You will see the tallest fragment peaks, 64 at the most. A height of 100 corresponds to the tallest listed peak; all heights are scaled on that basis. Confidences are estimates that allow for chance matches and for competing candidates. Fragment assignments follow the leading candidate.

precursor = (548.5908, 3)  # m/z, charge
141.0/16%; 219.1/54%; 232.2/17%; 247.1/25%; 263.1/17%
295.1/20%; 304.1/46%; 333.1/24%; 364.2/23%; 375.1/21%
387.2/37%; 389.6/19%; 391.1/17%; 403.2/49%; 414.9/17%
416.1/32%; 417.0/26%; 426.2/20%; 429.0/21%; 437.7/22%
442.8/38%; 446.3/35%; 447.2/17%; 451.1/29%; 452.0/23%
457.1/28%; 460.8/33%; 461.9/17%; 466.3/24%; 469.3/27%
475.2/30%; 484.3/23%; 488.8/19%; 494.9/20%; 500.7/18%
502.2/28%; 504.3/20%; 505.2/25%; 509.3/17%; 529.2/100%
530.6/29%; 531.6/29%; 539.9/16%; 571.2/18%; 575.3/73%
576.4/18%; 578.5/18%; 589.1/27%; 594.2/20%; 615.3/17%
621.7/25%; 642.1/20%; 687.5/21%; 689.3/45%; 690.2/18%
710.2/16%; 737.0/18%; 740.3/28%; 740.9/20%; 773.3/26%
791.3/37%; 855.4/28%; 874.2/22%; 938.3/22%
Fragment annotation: 232.2: y2 +GR, 333.1: y3 +T, 446.3: y4 +L, 740.3: y6 +M[Oxidation]M[Oxidation], 855.4: y7 +D, 247.1: b2 +M[Oxidation]V, 304.1: b3 +G, 403.2: b4 +V, 571.2: b6 +PA, 575.3: y5-H2O, 219.1: a2, 576.4: y5-H2O M+1
Plausible peptides:
#1 M[Oxidation]VGVPAAFDM[Oxidation]M[Oxidation]LTGR (prob. 0.99)
Error: -0.7 ppm
Share of listed intensity explained: 24%
Measured neutral mass: 1642.751 Da

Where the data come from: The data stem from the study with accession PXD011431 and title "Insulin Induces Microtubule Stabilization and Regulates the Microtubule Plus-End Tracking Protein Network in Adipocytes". Species in the dataset: Rattus norvegicus and Mus musculus. Fragment tolerance: 0.5 m/z.